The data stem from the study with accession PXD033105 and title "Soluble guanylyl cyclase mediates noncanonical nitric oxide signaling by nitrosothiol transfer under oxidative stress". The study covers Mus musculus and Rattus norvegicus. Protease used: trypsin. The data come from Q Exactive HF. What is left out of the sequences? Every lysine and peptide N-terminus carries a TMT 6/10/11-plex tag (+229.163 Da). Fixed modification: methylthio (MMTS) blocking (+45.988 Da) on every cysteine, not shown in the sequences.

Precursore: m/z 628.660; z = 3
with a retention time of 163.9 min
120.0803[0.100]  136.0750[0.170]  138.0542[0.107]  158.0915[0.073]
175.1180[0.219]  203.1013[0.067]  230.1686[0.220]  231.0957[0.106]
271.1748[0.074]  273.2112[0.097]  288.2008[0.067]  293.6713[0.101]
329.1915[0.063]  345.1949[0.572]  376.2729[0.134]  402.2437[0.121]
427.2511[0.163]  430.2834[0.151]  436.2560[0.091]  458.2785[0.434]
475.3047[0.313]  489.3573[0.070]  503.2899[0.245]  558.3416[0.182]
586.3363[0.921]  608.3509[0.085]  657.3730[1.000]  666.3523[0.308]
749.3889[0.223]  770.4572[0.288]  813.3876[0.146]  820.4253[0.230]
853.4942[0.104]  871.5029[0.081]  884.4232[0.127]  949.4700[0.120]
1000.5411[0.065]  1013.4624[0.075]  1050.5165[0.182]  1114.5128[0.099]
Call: DLQALTEAM[+15.9949]YTNLR [99%]
PTMs: oxidation on M9
Chemical formula: C78[13C]4H135N20[15N]O27S
Measured neutral mass: 1882.958 Da
Residues the ladder does not order: none
Ion assignments: 136.0750 imm. Y | 158.0915 y1-NH3 | 175.1180 y1 | 203.1013 internal TE-CO | 230.1686 cleaved tag | 231.0957 internal TE | 271.1748 y2-NH3 | 288.2008 y2 | 345.1949 b1 | 402.2437 y3 | 430.2834 a2 | 458.2785 b2 | 503.2899 y4 | 558.3416 a3 | 586.3363 b3 | 657.3730 b4 | 666.3523 y5 | 749.3889 y6-CH4SO | 770.4572 b5 | 813.3876 y6 | 820.4253 y7-CH4SO | 853.4942 b6-H2O | 871.5029 b6 | 884.4232 y7 | 949.4700 y8-CH4SO | 1000.5411 b7 | 1013.4624 y8 | 1050.5165 y9-CH4SO | 1114.5128 y9